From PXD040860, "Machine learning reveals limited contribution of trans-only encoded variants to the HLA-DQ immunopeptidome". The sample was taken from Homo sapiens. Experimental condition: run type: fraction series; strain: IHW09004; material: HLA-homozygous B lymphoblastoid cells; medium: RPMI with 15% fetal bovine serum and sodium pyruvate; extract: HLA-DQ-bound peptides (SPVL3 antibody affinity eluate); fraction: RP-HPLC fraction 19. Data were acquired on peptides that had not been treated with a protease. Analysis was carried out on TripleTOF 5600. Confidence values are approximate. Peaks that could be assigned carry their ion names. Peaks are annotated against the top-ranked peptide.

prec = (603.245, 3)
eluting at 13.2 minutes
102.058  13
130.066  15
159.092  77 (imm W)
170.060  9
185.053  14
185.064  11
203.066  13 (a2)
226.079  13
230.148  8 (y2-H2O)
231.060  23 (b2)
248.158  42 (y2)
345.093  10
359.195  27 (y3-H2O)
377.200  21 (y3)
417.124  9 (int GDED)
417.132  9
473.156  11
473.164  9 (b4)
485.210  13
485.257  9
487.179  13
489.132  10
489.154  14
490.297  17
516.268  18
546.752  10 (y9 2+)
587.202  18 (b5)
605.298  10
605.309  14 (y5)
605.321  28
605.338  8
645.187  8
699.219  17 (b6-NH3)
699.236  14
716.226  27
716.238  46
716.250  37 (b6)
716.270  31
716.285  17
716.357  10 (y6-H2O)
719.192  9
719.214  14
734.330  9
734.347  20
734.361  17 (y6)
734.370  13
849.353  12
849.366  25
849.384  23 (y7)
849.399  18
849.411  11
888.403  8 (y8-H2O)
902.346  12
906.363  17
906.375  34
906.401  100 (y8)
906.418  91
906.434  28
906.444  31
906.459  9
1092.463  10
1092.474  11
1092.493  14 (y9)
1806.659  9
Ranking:
1. DDNQNEWGDEDLETK (0.99)
Chemical formula: C73H106N20O34
Calculated mass: 1806.7180 Da
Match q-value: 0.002
Source protein: Neurogenic locus notch homolog protein 1 (NOTCH1, P46531)
Order not fixed by the main ion series: N3-Q4, D11-L12, T14-K15